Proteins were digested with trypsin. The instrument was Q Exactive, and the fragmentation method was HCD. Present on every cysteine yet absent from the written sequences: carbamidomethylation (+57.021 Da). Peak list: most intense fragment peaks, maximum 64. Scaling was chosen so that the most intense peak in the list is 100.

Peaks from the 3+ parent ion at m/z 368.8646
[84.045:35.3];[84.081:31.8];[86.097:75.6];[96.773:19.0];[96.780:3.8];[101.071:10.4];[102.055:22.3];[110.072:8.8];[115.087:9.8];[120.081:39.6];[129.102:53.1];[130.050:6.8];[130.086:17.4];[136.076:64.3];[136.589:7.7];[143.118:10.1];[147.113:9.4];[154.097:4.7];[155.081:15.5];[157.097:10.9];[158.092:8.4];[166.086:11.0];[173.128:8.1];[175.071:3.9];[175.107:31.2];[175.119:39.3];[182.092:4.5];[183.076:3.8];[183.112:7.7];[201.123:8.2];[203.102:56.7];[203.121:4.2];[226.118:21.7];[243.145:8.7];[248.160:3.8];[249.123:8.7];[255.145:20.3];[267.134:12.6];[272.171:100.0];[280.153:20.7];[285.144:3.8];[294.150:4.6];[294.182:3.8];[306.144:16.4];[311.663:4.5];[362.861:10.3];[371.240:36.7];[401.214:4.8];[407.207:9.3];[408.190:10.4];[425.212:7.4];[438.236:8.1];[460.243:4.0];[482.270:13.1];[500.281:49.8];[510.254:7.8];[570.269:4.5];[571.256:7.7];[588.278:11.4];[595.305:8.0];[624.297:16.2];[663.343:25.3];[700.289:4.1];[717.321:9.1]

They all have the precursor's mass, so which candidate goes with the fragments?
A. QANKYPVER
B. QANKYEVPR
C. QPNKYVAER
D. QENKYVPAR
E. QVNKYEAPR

Candidate B. In terms of matched b and y ions, the counts are 4 for A, 6 for B, 3 for C, 1 for D and 3 for E.

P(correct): 99%
Peaks accounted for: 84.045 [imm(E-18)]; 84.081 [imm(K-17)]; 101.071 [a1]; 102.055 [imm(E)]; 136.076 [imm(Y)]; 136.589 [y2^2]; 158.092 [y1-17]; 175.119 [y1]; 182.092 [b2-18]; 183.076 [b2-17]; 255.145 [y2-17]; 272.171 [y2]; 294.150 [b5-18^2]; 362.861 [parent-18^3]; 371.240 [y3]; 425.212 [b4-17]; 482.270 [y4-18]; 500.281 [y4]; 588.278 [b5-17]; 663.343 [y5]; 717.321 [b6-17]